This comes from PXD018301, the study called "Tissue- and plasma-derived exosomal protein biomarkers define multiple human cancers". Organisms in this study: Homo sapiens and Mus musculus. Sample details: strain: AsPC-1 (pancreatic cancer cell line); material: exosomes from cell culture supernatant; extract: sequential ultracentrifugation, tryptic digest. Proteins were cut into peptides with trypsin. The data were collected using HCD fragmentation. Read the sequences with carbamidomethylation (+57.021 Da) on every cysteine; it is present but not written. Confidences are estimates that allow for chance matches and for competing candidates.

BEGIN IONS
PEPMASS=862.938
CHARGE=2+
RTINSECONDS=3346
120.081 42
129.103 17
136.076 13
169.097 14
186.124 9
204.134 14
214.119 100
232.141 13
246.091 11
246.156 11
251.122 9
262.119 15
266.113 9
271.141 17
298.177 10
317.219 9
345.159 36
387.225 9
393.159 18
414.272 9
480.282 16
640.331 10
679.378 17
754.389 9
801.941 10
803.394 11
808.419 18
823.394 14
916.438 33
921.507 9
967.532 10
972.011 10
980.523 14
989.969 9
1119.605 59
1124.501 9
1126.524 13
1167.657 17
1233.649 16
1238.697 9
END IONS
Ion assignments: nothing assigned
Plausible peptides: none found